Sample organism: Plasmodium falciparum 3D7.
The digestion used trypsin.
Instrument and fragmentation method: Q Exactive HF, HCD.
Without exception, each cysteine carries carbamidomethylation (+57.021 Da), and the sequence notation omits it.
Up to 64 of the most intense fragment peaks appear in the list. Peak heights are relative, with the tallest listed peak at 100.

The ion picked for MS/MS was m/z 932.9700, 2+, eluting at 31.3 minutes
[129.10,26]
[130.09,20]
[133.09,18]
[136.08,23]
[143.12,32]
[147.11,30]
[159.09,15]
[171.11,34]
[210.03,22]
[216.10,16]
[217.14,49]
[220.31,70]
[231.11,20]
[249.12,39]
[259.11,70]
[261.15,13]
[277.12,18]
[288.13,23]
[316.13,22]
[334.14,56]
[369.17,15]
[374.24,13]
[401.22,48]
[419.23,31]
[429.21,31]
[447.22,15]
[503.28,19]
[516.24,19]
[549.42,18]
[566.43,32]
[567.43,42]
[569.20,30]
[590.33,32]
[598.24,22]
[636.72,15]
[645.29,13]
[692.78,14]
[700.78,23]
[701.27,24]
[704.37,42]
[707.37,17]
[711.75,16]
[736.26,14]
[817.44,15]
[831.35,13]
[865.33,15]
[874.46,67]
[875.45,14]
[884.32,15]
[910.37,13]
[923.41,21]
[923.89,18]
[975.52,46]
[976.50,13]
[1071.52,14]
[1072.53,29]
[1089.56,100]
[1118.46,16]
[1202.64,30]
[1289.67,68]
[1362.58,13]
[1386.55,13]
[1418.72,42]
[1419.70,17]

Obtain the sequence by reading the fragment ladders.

With m/z 932.9700 and charge 2+, the precursor has a neutral mass of 1863.925 Da.

y series | from C-terminus | start H2O + H+ (19.018):
y1 147.11: +128.09 = K
y3 374.24: +227.13 = a mass that would fit A + R, or L/I + N, or Q + V
y4 503.28: +129.04 = E
y5 590.33: +87.05 = S
y6 704.37: +114.04 = N
y7 817.44: +113.07 = L/I
y8 874.46: +57.02 = G
y9 975.52: +101.06 = T
y10 1089.56: +114.04 = N
y11 1202.64: +113.08 = L/I
y12 1289.67: +87.03 = S
y13 1418.72: +129.05 = E
Interval from the last y ion to the full peptide (MH+): 446.21 = an unread stretch

b series, N-terminal end first, starting from the mass of a proton (1.007):
b2 277.12: +276.11 = a mass that would fit E + F
b3 334.14: +57.02 = G
b4 447.22: +113.08 = L/I

These singly charged ions give only part of the sequence: [276.11]GLESLNTGLNSE[227.13]K. Each L may be isoleucine.

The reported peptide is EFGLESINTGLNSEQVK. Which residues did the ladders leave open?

EF weighs 276.111, for the gap of 276.11.
QV weighs 227.127, for the gap of 227.13.
Its calculated mass is 1863.921 Da, and the precursor gives 1863.925.

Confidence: very high, 99%
Annotation:
- 1089.56: y10
- 259.11: b2-H2O
- 1289.67: y12
- 874.46: y8
- 334.14: b3
- 975.52: y9
- 1418.72: y13
- 704.37: y6
- 249.12: a2
- 171.11: internal-GL
- 143.12: internal-GL-CO
- 590.33: y5
- 419.23: a4
- 429.21: b4-H2O
- 147.11: y1
- 1202.64: y11
- 1072.53: y10-NH3
- 129.10: y1-H2O
- 316.13: b3-H2O
- 130.09: y1-NH3
- 503.28: y4
- 277.12: b2
- 216.10: internal-NT
- 817.44: y7
- 447.22: b4
- 1071.52: y10-H2O
- 645.29: b6-H2O
- 374.24: y3